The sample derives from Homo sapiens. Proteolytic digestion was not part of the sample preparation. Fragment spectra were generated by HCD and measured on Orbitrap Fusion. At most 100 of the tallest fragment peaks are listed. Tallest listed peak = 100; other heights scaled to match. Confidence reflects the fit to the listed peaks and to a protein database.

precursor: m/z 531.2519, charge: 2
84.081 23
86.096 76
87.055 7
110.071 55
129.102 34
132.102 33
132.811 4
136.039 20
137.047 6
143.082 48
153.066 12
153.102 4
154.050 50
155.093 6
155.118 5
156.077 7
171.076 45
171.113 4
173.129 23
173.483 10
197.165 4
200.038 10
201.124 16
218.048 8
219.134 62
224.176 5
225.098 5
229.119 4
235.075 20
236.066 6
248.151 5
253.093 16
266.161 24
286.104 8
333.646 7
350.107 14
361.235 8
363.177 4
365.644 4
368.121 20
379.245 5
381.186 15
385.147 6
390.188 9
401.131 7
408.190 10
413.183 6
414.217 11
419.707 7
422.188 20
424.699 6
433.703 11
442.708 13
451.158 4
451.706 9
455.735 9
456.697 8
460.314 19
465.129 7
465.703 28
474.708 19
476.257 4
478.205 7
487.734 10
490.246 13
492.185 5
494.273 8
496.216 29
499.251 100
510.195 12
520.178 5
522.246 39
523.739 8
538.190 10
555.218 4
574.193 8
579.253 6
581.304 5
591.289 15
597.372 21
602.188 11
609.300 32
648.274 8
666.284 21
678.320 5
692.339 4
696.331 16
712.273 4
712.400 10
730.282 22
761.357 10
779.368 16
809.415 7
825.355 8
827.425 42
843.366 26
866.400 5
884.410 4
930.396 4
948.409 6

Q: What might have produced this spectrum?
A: SM[+15.9949]DDHKLSL
P(correct): 99%

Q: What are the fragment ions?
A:
| m/z | ion |
|---|---|
| 132.10 | y(1) |
| 219.13 | y(2) |
| 460.31 | y(4) |
| 597.37 | y(5) |
| 712.40 | y(6) |
| 827.43 | y(7) |
| 414.22 | y(7) 2+ |
| 487.73 | y(8) 2+ |
| 235.08 | b(2) |
| 465.13 | b(4) |
| 602.19 | b(5) |
| 730.28 | b(6) |
| 365.64 | b(6) 2+ |
| 843.37 | b(7) |
| 422.19 | b(7) 2+ |
| 930.40 | b(8) |
| 465.70 | b(8) 2+ |
| 201.12 | y(2)-H2O |
| 809.42 | y(7)-H2O |
| 455.74 | y(8)-CH4SO 2+ |
| 171.08 | b(2)-CH4SO |
| 286.10 | b(3)-CH4SO |
| 401.13 | b(4)-CH4SO |
| 538.19 | b(5)-CH4SO |
| 666.28 | b(6)-CH4SO |
| 712.27 | b(6)-H2O |
| 779.37 | b(7)-CH4SO |
| 825.36 | b(7)-H2O |
| 413.18 | b(7)-H2O 2+ |
| 866.40 | b(8)-CH4SO |
| 456.70 | b(8)-H2O 2+ |
| 574.19 | a(5) |
| 499.25 | p-CH4SO 2+ |
| 522.25 | p-H2O 2+ |
| 368.12 | internal DDH |
| 379.25 | internal HKL |
| 381.19 | internal DHK |
| 494.27 | internal DHKL |
| 496.22 | internal DDHK |
| 84.08 | immonium K-NH3 |
| 86.10 | immonium L/I |
| 110.07 | immonium H |

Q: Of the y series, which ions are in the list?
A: y1, y2, y4, y5, y6, y7 and y8.